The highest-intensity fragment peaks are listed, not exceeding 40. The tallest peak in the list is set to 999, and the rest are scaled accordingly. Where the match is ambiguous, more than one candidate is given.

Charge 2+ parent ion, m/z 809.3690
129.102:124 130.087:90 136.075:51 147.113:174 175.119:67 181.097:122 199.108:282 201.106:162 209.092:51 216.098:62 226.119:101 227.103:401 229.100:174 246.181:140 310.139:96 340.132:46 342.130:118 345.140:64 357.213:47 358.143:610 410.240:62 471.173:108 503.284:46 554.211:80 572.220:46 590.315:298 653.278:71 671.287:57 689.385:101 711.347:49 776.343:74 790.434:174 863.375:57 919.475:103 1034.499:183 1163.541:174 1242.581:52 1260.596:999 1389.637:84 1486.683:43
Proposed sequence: MPEPEDETVSQEVK
ID confidence: 0.99
Modifications: none | Mass error: -0.3 ppm | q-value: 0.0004 | Protein match: Pre-mRNA-splicing factor 18 (LOC118269795, A0A2H1WCP4) | Position in protein: 51-64 | Species: Spodoptera frugiperda | Stretches of unproven order: Q11-E12
Annotated peaks:
129.10	y_1-H2O
130.09	y_1-NH3
147.11	y_1
199.11	PE-CO internal
201.11	a_2
209.09	PE-H2O internal
216.10	SQ internal
227.10	PE internal
229.10	b_2
246.18	y_2
340.13	b_3-H2O
342.13	PED internal
345.14	SQE internal
357.21	y_3-H2O
358.14	b_3
471.17	EPED internal
503.28	y_4
572.22	PEDET internal
590.32	y_5
671.29	PEDETV internal
689.39	y_6
790.43	y_7
919.48	y_8
1034.50	y_9
1163.54	y_10
1242.58	y_11-H2O
1260.60	y_11
1389.64	y_12
1486.68	y_13

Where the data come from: The study covers Spodoptera frugiperda and Trichoplusia ni. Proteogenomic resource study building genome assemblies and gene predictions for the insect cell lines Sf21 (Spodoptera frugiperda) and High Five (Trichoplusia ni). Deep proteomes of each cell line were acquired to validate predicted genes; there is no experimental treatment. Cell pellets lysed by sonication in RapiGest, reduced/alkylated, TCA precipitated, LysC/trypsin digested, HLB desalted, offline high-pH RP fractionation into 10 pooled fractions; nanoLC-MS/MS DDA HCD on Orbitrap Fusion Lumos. Recorded for this sample: strain: Sf21; material: cells; extract: tryptic peptides, high pH reversed-phase prefractionated; method: MaxQuant Andromeda peak list, HCD FTMS. The digest was prepared with trypsin. Note that fragments of known charge are reported as if singly charged.